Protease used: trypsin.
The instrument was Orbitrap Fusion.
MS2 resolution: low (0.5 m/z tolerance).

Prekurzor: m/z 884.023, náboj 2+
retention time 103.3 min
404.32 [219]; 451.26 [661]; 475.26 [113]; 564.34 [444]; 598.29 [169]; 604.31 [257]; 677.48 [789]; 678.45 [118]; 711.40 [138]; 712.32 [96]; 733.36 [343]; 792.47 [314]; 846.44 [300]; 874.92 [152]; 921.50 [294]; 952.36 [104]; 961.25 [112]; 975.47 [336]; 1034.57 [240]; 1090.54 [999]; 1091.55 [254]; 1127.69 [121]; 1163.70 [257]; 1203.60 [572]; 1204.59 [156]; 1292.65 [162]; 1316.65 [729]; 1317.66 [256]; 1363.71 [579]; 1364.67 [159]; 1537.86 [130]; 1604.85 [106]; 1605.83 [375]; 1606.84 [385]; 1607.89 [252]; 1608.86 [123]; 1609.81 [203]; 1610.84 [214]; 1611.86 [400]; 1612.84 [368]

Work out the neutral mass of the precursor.
Evaluating 2 × (m/z − 1.00728) gives 1766.031 Da.

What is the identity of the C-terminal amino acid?
Lysine [K].

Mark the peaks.
451.26: y1 +K[TMTpro]; 564.34: y2 +I; 677.48: y3 +I; 792.47: y4 +D; 921.50: y5 +E; 1034.57: y6 +I; 1163.70: y7 +E; 1292.65: y8 +E; 1363.71: y9 +A; 404.32: b1 +[TMTpro]-V; 475.26: b2 +A; 604.31: b3 +E; 733.36: b4 +E; 846.44: b5 +I; 975.47: b6 +E; 1090.54: b7 +D; 1203.60: b8 +I; 1316.65: b9 +I; 874.92: prec-H2O 2+; 678.45: y3 isotope; 1091.55: b7 isotope; 1204.59: b8 isotope; 1317.66: b9 isotope; 1364.67: y9 isotope

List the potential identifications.
[TMTpro]-VAEEIEDIIK[TMTpro] (99%)

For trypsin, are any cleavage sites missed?
It has none.